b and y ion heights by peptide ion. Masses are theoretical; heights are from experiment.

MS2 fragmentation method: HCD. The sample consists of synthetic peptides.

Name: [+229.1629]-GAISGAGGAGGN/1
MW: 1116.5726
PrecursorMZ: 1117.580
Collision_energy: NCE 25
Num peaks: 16
287.192 8 b1
358.229 25 b2
432.184 6 y6
471.313 85 b3
558.345 72 b4
560.242 9 y8
615.366 31 b5
647.274 21 y9
686.403 100 b6
743.425 46 b7
760.358 11 y10
800.446 39 b8
831.396 5 y11
871.484 97 b9
928.505 35 b10
985.526 49 b11

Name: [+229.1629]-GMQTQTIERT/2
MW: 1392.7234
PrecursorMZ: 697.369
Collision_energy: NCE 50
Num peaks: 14
120.066 7 y1
276.167 35 y2
287.192 81 b1
310.174 1 y5²⁺
405.209 6 y3
418.232 100 b2
518.293 45 y4
546.291 86 b3
619.341 24 y5
647.338 35 b4
747.400 20 y6
775.397 27 b5
848.447 8 y7
876.445 7 b6

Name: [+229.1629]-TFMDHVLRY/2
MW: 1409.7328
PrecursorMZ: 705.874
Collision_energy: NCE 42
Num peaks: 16
182.081 7 y1
331.218 12 b1
338.182 5 y2
431.210 23 b5²⁺
451.266 5 y3
478.286 13 b2
480.744 2 b6²⁺
550.335 5 y4
609.327 8 b3
687.394 47 y5
724.354 100 b4
802.421 3 y6
861.413 19 b5
933.461 4 y7
960.481 2 b6
1080.530 4 y8

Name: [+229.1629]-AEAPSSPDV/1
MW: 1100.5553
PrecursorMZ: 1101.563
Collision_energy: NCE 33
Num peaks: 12
233.113 1 y2
301.207 17 b1
330.166 23 y3
417.198 8 y4
430.250 78 b2
501.287 100 b3
598.340 9 b4
601.283 22 y6
672.320 8 y7
685.372 25 b5
772.404 48 b6
984.484 24 b8

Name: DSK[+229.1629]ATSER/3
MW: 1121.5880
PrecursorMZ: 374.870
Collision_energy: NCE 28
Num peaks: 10
175.119 33 y1
203.066 12 b2
246.624 10 y4²⁺
391.194 99 y3
460.772 85 y6²⁺
492.241 100 y4
504.288 11 y7²⁺
560.324 75 b3
563.278 96 y5
631.361 13 b4

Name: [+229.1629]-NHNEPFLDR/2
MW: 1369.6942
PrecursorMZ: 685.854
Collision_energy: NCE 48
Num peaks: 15
175.119 100 y1
275.653 3 y4²⁺
290.146 10 y2
344.213 59 b1
362.682 14 b4²⁺
388.701 4 y6²⁺
411.209 8 b5²⁺
481.272 42 b2
550.298 8 y4
595.315 19 b3
647.351 32 y5
724.358 9 b4
776.394 2 y6
890.437 4 y7
1027.496 2 y8

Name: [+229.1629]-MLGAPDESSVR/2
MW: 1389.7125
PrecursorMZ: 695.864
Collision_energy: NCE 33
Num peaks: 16
175.119 64 y1
274.187 3 y2
361.211 78 b1
448.251 48 y4
474.295 38 b2
531.316 34 b3
577.294 100 y5
602.353 97 b4
789.374 45 y7
814.433 84 b6
860.411 11 y8
917.432 61 y9
943.476 37 b7
1030.508 97 b8
1117.540 17 b9
1216.608 17 b10

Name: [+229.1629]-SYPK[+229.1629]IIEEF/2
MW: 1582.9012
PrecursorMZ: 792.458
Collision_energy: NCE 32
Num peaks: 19
166.086 6 y1
295.129 2 y2
317.202 39 b1
424.171 1 y3
467.792 27 b4²⁺
480.266 45 b2
524.334 66 b5²⁺
577.318 1 b3
580.876 79 b6²⁺
634.360 1 y8²⁺
645.397 100 b7²⁺
709.918 100 b8²⁺
934.576 4 b4
1007.597 4 y6
1047.660 4 b5
1104.650 37 y7
1160.744 4 b6
1267.714 11 y8
1289.787 2 b7